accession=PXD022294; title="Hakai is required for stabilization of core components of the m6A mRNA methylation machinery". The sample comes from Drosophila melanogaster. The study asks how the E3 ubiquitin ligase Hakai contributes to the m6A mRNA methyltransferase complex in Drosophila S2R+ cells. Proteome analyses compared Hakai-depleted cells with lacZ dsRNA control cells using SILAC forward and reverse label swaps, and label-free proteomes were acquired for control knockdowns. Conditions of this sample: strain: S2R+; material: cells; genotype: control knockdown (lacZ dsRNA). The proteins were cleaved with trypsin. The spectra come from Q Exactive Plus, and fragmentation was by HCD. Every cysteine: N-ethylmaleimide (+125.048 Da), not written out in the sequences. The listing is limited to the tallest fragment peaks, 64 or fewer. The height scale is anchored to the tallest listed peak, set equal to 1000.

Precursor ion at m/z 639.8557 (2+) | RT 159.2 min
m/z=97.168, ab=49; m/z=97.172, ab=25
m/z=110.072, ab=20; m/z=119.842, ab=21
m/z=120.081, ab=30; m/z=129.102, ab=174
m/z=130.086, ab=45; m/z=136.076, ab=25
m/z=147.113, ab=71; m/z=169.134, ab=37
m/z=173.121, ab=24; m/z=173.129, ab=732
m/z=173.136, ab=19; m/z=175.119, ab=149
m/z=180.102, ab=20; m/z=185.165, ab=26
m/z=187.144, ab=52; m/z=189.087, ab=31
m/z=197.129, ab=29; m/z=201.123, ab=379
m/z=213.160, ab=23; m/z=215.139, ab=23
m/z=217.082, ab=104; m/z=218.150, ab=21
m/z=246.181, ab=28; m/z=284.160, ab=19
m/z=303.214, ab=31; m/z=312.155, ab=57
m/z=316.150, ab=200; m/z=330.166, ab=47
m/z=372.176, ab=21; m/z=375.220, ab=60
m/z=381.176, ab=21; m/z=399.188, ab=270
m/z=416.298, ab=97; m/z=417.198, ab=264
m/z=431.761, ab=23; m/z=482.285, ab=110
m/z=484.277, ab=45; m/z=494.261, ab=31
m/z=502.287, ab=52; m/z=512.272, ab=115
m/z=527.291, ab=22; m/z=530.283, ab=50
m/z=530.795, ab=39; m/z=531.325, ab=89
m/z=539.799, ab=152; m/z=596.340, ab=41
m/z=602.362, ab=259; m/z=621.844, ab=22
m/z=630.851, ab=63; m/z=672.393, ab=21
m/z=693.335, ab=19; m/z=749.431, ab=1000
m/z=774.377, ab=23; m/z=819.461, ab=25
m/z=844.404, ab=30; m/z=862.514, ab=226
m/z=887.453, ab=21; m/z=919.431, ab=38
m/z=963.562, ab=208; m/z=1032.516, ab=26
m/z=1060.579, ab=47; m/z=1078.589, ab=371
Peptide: SLDTIFADLKR (confidence 99%)
Chemical formula: C57H95N15O18
Precursor mass error: -0.9 ppm
Backbone bonds with an ion: 10 of 10
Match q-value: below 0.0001
Order not shown by the fragments: none
Fragment assignments:
mz,ion
120.081,immonium F
173.129,a2+
175.119,y1+
187.144,internal-TI-CO
189.087,internal-DT-CO
197.129,internal-TI-H2O
201.123,b2+
215.139,internal-TI
217.082,internal-DT
303.214,y2+
312.155,internal-LDT-H2O
316.150,b3+
330.166,internal-LDT
375.220,y6++
399.188,b4-H2O+
416.298,y3+
417.198,b4+
431.761,y7++
482.285,y8++
502.287,a5+
512.272,b5-H2O+
530.283,b5+
530.795,y9-H2O++
531.325,y4+
539.799,y9++
596.340,y10++
602.362,y5+
630.851,precursor-H2O++
749.431,y6+
862.514,y7+
963.562,y8+
1060.579,y9-H2O+
1078.589,y9+